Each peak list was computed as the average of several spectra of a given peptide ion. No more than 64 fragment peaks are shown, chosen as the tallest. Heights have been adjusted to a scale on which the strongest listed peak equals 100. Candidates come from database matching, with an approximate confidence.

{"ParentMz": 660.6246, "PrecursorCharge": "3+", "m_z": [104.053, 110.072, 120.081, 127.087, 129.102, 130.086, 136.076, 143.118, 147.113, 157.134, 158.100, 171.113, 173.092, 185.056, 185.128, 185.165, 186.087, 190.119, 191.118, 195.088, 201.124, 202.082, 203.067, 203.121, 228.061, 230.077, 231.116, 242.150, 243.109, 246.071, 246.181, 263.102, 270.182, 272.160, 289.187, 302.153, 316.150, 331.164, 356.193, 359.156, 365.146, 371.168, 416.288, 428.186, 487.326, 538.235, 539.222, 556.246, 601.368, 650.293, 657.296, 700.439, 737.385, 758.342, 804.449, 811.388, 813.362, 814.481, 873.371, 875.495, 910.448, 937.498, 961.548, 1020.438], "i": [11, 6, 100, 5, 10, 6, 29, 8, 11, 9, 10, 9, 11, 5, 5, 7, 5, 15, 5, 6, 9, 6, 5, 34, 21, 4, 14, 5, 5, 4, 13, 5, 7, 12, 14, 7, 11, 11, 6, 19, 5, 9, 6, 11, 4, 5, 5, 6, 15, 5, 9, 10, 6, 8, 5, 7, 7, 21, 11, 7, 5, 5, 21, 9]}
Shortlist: {"MVAFSNYFFDTTQGHSQ": "very strong, 99%"}
PTMs: none
Elemental formula: C89H122N22O28S
Explained intensity: 49%
From protein: Tryptophanase (tnaA, P0A853)
Order not shown by the fragments: M1-V2, F4-N6, H15-Q17
What each peak is:
  120.081 immonium F
  203.121 a2
  136.076 immonium Y
  231.116 b2
  104.053 immonium M
  331.164 internal TTQ
  873.371 y8
  428.186 y4
  371.168 y3
  171.113 internal VA
  657.296 y6
  1020.438 y9
  758.342 y7
  143.118 internal VA-CO
  302.153 b3
  813.362 b7
  195.088 internal GH
  110.072 immonium H
  556.246 y5
  202.082 internal SN
  263.102 internal FD
  539.222 y5-NH3
  186.087 y3^2+
  650.293 b6
  365.146 internal SNY
  538.235 y5-H2O

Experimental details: The sample comes from Escherichia coli. For these spectra the fragmentation method was HCD.